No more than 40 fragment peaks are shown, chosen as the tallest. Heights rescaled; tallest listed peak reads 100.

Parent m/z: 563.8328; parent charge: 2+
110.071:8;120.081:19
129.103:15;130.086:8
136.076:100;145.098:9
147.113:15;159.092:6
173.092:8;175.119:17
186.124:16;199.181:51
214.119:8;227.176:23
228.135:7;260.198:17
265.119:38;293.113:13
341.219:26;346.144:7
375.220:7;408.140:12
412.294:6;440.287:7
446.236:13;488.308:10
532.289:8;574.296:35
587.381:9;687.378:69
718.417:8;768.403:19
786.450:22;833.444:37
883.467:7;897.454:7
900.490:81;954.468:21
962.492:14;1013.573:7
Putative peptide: LLNVLQAAER, 0.99
Modifications: none; Elemental formula: C49H87N15O15; Monoisotopic mass: 1125.6506 Da; Explained intensity: 49%; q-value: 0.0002; Precursor neutral mass: 1125.651 Da; Residues whose order the peaks leave open: A7-E9
Ions assigned: 175.119 y1, 186.124 int. NV-CO, 199.181 a2, 214.119 int. NV, 227.176 b2, 228.135 int. LN, 341.219 b3, 412.294 a4, 440.287 b4, 446.236 y4, 574.296 y5, 687.378 y6, 786.450 y7, 883.467 y8-NH3, 900.490 y8, 1013.573 y9
Probably co-isolated: YEDMVLDLK [z=2] - 147.113 y1, 260.198 y2, 293.113 b2, 408.140 b3, 488.308 y4, 587.381 y5, 718.417 y6, 833.444 y7, 962.492 y8

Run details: The specimen is from Scophthalmus maximus. Sample conditions: material: liver lipid droplets; time: 48 hours post-injection; treatment: PBS injection (control). Enzyme used for proteolysis: trypsin. Fragment spectra were generated by HCD and measured on Q Exactive HF.